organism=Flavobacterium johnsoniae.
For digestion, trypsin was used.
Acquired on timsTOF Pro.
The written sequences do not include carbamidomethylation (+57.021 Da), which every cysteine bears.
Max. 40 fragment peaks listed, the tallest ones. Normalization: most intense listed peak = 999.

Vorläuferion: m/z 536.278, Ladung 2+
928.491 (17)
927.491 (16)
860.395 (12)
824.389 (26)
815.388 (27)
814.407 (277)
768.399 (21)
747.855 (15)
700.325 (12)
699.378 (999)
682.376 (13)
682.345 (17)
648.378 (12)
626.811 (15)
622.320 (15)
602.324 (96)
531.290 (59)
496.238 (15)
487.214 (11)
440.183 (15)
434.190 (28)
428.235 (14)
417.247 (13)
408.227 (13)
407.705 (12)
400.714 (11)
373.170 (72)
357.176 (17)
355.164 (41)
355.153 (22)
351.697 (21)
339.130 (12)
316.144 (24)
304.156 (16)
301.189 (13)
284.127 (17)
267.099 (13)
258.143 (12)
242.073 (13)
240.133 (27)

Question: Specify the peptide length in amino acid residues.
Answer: Peptide length = 10 residues.

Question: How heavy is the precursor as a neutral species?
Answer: 1070.541 Da, which is the difference m/z − 1.00728 multiplied by 2.

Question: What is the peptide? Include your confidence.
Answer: GSLDPANIER
Confidence: 99%

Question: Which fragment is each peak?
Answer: 699.378: y6+, 814.407: y7+, 602.324: y5+, 373.170: b4+, 531.290: y4+, 355.164: b4-H2O+, 240.133: b3-H2O+, 768.399: b8+, 682.345: y6-NH3+, 357.176: internal NIE, 928.491: y8+ M+1, 304.156: y2+, 927.491: y8+, 417.247: y3+, 258.143: b3+, 407.705: y7++

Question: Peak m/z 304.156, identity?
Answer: The m/z 304.156 peak is y2+, meaning the last 2 residues (ER), charge 1+.

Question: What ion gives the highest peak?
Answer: That's y6+ at m/z 699.378, in other words the last 6 residues (PANIER), charge 1+.